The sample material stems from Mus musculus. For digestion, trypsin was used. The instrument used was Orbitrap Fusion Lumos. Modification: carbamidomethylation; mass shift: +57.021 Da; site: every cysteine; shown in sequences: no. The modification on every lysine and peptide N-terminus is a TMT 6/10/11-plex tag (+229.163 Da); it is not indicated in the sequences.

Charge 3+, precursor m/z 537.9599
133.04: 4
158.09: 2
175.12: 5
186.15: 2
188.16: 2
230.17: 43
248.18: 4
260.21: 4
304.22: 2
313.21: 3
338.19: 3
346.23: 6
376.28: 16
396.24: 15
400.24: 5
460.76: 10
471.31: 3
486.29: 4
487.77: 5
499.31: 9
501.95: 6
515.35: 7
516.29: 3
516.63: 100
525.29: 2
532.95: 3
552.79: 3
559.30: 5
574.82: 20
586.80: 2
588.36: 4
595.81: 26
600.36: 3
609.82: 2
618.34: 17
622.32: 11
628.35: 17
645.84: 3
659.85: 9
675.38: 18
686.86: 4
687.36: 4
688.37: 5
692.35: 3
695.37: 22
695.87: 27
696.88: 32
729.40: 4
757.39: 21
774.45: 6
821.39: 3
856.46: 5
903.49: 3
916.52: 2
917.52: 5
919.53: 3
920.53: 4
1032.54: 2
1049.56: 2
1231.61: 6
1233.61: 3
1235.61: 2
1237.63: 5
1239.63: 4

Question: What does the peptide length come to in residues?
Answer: The peptide is 9 residues long.

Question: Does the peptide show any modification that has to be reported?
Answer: Yes, modified as follows: oxidation on M1.

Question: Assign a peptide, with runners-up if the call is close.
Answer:
* M[Oxidation]SVEEVCRK - 0.99

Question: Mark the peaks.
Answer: {"376.28": "y1", "396.24": "y4++", "920.53": "y5", "460.76": "y5++", "1049.56": "y6", "525.29": "y6++", "574.82": "y7++", "618.34": "y8++", "692.35": "b4", "821.39": "b5", "515.35": "y2-NH3", "675.38": "y3-NH3", "338.19": "y3-NH3++", "774.45": "y4-NH3", "903.49": "y5-NH3", "1032.54": "y6-NH3", "609.82": "y8-NH3++", "400.24": "b2-CH4SO", "499.31": "b3-CH4SO", "628.35": "b4-CH4SO", "757.39": "b5-CH4SO", "856.46": "b6-CH4SO", "516.63": "p-CH4SO+++", "133.04": "imm(C(cam))", "230.17": "intact tag"}